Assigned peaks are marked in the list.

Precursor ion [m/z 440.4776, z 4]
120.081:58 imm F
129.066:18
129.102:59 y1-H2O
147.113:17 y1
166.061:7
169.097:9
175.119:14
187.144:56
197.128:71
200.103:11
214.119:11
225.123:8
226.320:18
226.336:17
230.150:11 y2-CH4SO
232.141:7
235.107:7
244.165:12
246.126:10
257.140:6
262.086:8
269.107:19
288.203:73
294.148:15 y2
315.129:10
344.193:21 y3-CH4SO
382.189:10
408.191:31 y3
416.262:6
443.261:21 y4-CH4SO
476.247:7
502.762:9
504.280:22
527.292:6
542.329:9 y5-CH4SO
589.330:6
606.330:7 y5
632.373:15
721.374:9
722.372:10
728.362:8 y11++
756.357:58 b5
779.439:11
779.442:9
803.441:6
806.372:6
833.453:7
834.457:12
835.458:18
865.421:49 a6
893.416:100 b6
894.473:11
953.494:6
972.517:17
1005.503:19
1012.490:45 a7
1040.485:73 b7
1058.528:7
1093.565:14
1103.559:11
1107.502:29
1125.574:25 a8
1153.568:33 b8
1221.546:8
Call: FREWHHFLVVNM[Oxidation]K, 0.99
Mods: oxidation on M12 | Molecular formula: C83H119N23O18S | Matched intensity: 48% | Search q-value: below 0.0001 | Protein match: Phosphatidylethanolamine-binding protein 1 (Pebp1, P31044) | Organism: Rattus norvegicus | Precursor neutral mass: 1757.881 Da | Order taken from the database: F1-R2, E3-H5

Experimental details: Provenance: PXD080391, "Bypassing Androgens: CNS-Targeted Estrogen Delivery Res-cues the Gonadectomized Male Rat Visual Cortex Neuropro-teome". Origin (species): Rattus norvegicus. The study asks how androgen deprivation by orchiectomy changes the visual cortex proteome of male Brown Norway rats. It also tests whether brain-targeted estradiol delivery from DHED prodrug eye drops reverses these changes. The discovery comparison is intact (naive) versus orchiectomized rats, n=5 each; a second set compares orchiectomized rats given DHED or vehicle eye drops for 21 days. Visual cortex homogenized in 8 M urea, reduced, alkylated, trypsin digested, C18 cleanup; nanoLC on PepMap Neo C18 with Orbitrap Exploris 480, positive mode, DDA (90 min gradient) and DIA (60 min, variable 8 m/z windows). Conditions of this sample: strain: Brown Norway; material: visual cortex; treatment: orchiectomy. Protease for the digest: trypsin. The instrument in this experiment was Orbitrap Exploris 480.